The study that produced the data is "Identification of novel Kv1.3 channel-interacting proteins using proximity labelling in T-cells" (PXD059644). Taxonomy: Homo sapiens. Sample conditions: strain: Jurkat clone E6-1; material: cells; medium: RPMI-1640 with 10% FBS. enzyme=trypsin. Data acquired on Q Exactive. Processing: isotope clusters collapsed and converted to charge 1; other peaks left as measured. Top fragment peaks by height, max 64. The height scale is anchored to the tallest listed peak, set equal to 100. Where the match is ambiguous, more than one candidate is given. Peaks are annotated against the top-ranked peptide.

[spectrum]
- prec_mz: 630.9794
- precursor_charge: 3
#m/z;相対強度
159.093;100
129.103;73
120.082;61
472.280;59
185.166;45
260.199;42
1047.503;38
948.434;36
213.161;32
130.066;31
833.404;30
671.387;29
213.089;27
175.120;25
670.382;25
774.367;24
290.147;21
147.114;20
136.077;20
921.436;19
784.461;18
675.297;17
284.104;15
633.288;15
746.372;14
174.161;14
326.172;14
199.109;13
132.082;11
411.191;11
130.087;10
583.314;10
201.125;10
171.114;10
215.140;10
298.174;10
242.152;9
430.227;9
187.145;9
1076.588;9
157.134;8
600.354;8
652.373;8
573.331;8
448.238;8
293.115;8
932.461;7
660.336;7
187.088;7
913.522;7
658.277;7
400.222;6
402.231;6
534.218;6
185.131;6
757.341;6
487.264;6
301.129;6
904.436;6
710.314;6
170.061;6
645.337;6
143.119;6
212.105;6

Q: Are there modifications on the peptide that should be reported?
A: Nope.

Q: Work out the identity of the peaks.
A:
147.114 y1
260.199 y2
472.280 y4
573.331 y5
670.382 y6
675.297 b6
774.367 b7
921.436 b8
129.103 y1-H2O
130.087 y1-NH3
652.373 y6-H2O
658.277 b6-NH3
757.341 b7-NH3
746.372 a7
326.172 int(PDI)
411.191 int(PTPD)
120.082 imm. F
159.093 imm. W

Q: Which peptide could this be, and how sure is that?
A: KTDNSEVFWNPTPDIK
Posterior probability: 99%

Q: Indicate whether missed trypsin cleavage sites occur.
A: 1 altogether: after K1.